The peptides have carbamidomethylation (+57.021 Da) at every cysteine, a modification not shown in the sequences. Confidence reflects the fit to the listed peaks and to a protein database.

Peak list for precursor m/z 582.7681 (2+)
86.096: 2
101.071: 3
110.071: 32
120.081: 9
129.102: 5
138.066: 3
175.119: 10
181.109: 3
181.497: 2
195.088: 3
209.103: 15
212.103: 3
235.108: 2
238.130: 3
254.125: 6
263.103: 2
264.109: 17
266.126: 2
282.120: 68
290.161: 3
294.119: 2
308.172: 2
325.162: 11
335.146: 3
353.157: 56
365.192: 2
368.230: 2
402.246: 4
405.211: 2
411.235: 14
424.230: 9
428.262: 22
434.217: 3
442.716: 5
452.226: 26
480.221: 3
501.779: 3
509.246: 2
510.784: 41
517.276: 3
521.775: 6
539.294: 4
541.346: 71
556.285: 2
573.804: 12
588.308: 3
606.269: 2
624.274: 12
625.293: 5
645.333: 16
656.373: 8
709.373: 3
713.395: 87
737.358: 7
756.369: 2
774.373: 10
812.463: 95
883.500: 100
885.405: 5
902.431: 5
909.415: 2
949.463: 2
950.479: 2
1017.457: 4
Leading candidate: FDQEGADNLR, probable, 90%
Molecular formula: C48H73N15O19; Monoisotopic mass: 1163.5207 Da; Precursor error: +0.8 ppm; Explained intensity: 10%; Bonds covered: 8 of 9; Protein's organism: Toxoplasma gondii; Neutral mass: 1163.522 Da
Explained peaks: y1 +R = 175.119, y3 +NL = 402.246, y4 +D = 517.276, y5 +A = 588.308, y6 +G = 645.333, y7 +E = 774.373, y8 +Q = 902.431, y9 +D = 1017.457, b2 +FD = 263.103, y7-H2O = 756.369, y8-NH3 = 885.405, y8-H2O²⁺ = 442.716, a2 = 235.108, imm(L/I) = 86.096, imm(Q) = 101.071, imm(F) = 120.081

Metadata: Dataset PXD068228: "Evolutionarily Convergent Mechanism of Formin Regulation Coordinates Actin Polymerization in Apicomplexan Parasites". The sample analysed here came from Toxoplasma gondii ME49. Experimental condition: strain: ME49; extract: in-gel tryptic digest. The protease here was trypsin. Instrument | Orbitrap Eclipse.